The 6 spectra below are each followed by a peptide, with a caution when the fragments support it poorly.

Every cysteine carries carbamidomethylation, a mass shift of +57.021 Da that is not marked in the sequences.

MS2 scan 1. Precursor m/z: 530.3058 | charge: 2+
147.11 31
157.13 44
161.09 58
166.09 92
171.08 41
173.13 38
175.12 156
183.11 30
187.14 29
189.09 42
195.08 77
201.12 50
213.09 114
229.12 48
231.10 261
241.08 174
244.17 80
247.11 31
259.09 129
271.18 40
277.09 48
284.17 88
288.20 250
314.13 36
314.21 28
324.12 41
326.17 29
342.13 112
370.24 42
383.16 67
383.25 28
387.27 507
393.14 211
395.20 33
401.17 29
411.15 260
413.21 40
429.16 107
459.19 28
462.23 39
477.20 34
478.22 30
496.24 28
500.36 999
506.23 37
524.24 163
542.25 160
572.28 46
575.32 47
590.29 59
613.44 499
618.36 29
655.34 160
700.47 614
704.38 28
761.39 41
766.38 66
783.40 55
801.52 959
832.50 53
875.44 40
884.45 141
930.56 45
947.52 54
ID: EETSLLVLR
Conf.: very high
Monoisotopic mass: 1058.5972 Da
Matched intensity: 67%
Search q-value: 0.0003
Precursor neutral mass: 1058.597 Da
Assignments:
internal TS-CO	161.09
internal TS-H2O	171.08
internal SL-CO	173.13
y1	175.12
internal SL-H2O	183.11
internal TS	189.09
internal SL	201.12
a2	231.10
b2-H2O	241.08
b2	259.09
y2-NH3	271.18
y2	288.20
internal SLL	314.21
b3-H2O	342.13
y3-NH3	370.24
y3	387.27
b4-H2O	429.16
y4	500.36
b5-H2O	542.25
y5	613.44
y6	700.47
y7	801.52
y8	930.56

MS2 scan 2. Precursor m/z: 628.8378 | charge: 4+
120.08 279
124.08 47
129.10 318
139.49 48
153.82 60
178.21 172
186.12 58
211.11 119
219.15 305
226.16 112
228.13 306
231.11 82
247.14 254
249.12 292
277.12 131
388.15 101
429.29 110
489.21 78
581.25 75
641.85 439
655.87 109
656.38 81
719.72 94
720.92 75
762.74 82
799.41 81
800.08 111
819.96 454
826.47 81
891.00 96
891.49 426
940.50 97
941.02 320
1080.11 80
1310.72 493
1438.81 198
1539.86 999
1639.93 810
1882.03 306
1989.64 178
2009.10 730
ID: VQEFEVENVKPKDEPTTLGPKK
Conf.: high
Monoisotopic mass: 2511.3221 Da
Matched intensity: 31%
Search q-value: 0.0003
Precursor neutral mass: 2511.322 Da
Assignments:
imm F	120.08
y1-H2O	129.10
b2-NH3	211.11
b2	228.13
y4	429.29
y12 2+	655.87
y15 2+	826.47
y16 2+	891.00
y12	1310.72
y13	1438.81
y18	2009.10

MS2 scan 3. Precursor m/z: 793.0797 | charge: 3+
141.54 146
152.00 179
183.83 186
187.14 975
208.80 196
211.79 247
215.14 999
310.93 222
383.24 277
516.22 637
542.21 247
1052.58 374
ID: TLVPEEADVANSVEVLNVDHVK
Conf.: low
Precursor neutral mass: 2376.217 Da
Assignments:
a2	187.14
b2	215.14
y3	383.24
internal PEEAD	542.21
y9	1052.58

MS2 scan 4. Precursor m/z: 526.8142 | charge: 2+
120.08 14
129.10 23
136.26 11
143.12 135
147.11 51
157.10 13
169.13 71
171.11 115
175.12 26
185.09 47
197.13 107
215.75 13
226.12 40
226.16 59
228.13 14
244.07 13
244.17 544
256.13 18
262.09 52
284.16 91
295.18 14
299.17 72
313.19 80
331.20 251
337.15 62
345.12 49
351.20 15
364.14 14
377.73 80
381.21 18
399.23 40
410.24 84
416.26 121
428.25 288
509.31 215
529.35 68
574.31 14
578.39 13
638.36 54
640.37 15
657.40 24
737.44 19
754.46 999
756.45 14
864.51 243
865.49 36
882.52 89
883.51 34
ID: AVQPQIGALR
Conf.: very high
Monoisotopic mass: 1051.6138 Da
Matched intensity: 41%
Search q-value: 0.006
Precursor neutral mass: 1051.614 Da
Assignments:
a2	143.12
b2	171.11
y1	175.12
internal QP	226.12
internal VQ	228.13
b3	299.17
y7 2+	377.73
y4	416.26
y5	529.35
y6-NH3	640.37
y6	657.40
y7-NH3	737.44
y7	754.46
y8-NH3	865.49
y8	882.52

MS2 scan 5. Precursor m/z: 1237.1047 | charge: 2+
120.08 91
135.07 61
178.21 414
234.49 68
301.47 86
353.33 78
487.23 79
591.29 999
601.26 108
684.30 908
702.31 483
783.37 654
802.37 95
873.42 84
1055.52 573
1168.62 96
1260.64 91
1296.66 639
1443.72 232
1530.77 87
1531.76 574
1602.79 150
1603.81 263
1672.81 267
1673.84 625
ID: (pyro)-QVEFNTVAASFGAITSYLPTMSR
Conf.: high
Monoisotopic mass: 2472.1995 Da
Matched intensity: 67%
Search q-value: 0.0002
Precursor neutral mass: 2472.195 Da
Assignments:
imm F	120.08
b4	487.23
y5	591.29
b5	601.26
b6-H2O	684.30
b6	702.31
b7-H2O	783.37
y9	1055.52
y10	1168.62
y12	1296.66
y13	1443.72
y14	1530.77
y16	1672.81

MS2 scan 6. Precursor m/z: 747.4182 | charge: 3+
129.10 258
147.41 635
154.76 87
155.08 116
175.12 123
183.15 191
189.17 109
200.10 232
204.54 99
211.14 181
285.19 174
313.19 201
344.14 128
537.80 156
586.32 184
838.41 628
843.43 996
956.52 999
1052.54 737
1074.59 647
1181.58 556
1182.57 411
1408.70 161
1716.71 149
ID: KPAPIPLNENPLLVNNNGPTK
Conf.: low
Precursor neutral mass: 2239.233 Da
Assignments:
y1-H2O	129.10
b10 2+	537.80
b11 2+	586.32
y8	843.43
y9	956.52
b10	1074.59

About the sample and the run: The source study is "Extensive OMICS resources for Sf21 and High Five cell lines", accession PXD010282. The study covers Spodoptera frugiperda and Trichoplusia ni. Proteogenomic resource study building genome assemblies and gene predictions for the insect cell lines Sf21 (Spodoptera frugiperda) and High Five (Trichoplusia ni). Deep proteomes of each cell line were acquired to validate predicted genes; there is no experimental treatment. Digestion was done with trypsin. Fragment peaks have been charge-reduced to 1+ wherever their charge could be determined.